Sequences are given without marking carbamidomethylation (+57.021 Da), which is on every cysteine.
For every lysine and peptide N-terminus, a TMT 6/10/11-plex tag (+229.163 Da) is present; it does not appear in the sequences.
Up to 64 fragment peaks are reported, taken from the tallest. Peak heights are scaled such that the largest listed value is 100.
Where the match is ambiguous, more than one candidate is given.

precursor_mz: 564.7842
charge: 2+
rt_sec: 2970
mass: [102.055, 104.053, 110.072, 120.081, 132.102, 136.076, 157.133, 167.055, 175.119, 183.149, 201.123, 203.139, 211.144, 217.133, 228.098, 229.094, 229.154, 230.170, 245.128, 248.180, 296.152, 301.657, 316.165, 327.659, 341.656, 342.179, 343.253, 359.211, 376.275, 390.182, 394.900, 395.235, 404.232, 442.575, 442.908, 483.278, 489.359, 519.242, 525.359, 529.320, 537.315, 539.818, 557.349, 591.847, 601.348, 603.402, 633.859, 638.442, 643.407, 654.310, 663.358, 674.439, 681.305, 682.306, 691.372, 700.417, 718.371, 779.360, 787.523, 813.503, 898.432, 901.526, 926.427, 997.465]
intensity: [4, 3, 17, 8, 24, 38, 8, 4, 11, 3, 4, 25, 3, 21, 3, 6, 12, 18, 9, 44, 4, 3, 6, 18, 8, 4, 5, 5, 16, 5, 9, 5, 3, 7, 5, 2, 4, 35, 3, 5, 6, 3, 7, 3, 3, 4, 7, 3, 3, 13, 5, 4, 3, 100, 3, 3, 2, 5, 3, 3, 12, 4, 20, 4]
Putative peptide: ECYPFAL
Certainty: very strong, 98%
Close rivals: n/a
Mods: only the fixed ones; Elemental formula: C50[13C]4H78N9[15N]O14S; Matched intensity: 54%; Cleavages seen: 6 of 6; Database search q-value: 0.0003; Protein's organism: Oceanidesulfovibrio marinus; Specificity: one end was not made by the enzyme; Residues the ladder does not order: none
Peak assignments:
ion	m/z
y1	132.102
y2	203.139
b1	359.211
b2	519.242
b3	682.306
b4	779.360
b5	926.427
b6	997.465
a3	654.310
a5	898.432
int. PF-CO	217.133
int. PF	245.128
int. PFA	316.165
Imm-E	102.055
Imm-F	120.081
Imm-Y	136.076
intact tag	230.170

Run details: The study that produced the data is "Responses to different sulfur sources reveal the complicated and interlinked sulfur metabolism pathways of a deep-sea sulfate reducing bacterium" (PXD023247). The sample was obtained from Oceanidesulfovibrio marinus. Experimental condition: run type: fraction series; strain: CS1; material: cells. The enzyme used for digestion was trypsin. Setup: Q Exactive Plus, HCD.